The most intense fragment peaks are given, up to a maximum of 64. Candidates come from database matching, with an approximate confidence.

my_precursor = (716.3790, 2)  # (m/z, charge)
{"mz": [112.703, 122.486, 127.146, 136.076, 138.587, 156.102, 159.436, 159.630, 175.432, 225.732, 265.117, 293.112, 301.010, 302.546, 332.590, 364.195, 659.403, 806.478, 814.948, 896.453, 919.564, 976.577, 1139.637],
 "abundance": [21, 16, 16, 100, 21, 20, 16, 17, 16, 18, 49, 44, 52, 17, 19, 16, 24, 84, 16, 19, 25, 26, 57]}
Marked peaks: [(136.076, "Y immonium"), (265.117, "a2"), (293.112, "b2"), (659.403, "y5"), (806.478, "y6"), (919.564, "y7"), (976.577, "y8"), (1139.637, "y9")]
Peptide call: YEYGIFAQK[Lactyl]IK
P(correct): 0.75
Close rivals: YEYGIFAQKIK[Lactyl] - 0.15
Same sequence; the site is what is uncertain.
Precursor neutral mass: 1430.743 Da

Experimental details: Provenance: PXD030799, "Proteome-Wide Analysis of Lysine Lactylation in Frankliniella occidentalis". Organism of origin: Frankliniella sp. BIOUG14947-G11. Recorded for this sample: material: whole insect; extract: anti-lactyllysine immunoaffinity enrichment. The protease used was trypsin. The measurements used Q Exactive HF as the mass spectrometer and HCD for fragmentation.